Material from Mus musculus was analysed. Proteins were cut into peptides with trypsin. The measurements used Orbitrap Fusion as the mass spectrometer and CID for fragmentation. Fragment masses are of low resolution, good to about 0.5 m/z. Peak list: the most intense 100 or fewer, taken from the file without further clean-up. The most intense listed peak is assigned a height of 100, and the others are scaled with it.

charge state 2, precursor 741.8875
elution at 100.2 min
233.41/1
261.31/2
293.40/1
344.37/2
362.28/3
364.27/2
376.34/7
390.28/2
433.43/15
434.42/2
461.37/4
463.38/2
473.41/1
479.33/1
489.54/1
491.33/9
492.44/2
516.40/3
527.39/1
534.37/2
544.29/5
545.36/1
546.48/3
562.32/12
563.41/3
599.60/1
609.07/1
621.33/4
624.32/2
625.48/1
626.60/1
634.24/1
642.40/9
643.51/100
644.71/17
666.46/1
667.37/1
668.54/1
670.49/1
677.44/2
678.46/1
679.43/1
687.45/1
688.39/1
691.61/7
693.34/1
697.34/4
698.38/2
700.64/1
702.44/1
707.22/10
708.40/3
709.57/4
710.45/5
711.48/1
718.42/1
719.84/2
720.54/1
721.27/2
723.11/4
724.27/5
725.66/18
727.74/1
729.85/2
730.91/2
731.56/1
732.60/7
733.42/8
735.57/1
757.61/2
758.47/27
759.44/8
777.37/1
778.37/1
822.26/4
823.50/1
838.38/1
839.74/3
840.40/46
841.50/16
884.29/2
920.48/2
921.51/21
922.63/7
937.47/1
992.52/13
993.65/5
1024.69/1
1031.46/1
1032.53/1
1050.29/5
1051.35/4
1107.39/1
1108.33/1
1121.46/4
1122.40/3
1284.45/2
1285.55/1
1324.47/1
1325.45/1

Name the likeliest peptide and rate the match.
TPYEAYDPIGK(+229.16) - 0.99

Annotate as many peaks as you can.
  362.28 b3
  376.34 y1
  433.43 y2
  434.42 y2 13C
  461.37 y6^2+
  491.33 b4
  492.44 b4 13C
  544.29 b5-H2O
  545.36 b5-H2O 13C
  546.48 y3
  562.32 b5
  563.41 b5 13C
  643.51 y4
  644.71 y4 13C
  691.61 y10^2+
  697.34 a6
  707.22 b6-H2O
  708.40 b6-H2O 13C
  725.66 b6
  758.47 y5
  759.44 y5 13C
  822.26 b7-H2O
  840.40 b7
  841.50 b7 13C
  921.51 y6
  922.63 y6 13C
  992.52 y7
  993.65 y7 13C
  1121.46 y8
  1122.40 y8 13C

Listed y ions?
y1, y2, y3, y4, y5, y6, y7, y8 and y10.

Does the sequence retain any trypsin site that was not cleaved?
Missed cleavages: none.

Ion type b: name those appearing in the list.
b3, b4, b5, b6 and b7.

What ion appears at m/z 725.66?
m/z 725.66 is assigned as b6, that is, the first 6 residues (TPYEAY), charge 1+.